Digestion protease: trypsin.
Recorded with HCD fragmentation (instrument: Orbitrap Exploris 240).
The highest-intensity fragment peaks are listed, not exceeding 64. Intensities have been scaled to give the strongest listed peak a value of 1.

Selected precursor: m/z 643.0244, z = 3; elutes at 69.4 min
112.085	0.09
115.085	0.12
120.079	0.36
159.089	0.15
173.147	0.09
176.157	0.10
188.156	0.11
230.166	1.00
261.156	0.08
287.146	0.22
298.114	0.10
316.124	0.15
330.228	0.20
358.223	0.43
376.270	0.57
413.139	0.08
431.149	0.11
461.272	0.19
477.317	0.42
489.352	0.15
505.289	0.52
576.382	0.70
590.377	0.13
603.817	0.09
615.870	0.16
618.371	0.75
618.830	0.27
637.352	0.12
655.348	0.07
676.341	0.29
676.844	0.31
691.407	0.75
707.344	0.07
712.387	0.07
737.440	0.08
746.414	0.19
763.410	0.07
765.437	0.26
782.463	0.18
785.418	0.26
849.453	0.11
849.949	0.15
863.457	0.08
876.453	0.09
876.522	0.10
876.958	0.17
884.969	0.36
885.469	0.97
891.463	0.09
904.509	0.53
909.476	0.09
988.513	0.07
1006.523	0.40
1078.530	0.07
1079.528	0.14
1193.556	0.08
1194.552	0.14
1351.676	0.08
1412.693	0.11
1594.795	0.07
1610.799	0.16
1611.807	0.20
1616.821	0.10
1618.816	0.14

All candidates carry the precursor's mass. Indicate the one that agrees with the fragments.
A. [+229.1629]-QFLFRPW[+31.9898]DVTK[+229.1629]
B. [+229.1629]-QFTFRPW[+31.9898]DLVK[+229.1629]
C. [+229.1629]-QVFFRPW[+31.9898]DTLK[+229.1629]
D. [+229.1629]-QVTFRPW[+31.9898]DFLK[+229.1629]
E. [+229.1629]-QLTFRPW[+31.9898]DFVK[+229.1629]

A

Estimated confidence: highly likely
Ions assigned: 230.166 is whole tag, 618.371 is b3, 691.407 is y4, 576.382 is y3, 376.270 is y1, 904.509 is b5-NH3, 505.289 is b2, 358.223 is b1, 477.317 is y2, 1006.523 is y6, 120.079 is immonium F, 676.844 is b8++ isotope, 676.341 is b8++, 618.830 is b7++, 785.418 is y10++, 765.437 is b4, 330.228 is a1, 461.272 is b5++, 159.089 is immonium W, 316.124 is internal PW[+31.9898], 590.377 is a3, 637.352 is precursor-NH3+++, 431.149 is internal PW[+31.9898]D, 891.463 is y5-H2O, 112.085 is immonium R-NH3, 909.476 is y5, 261.156 is internal FL, 737.440 is a4, 1351.676 is b8, 655.348 is y8++, 988.513 is y6-H2O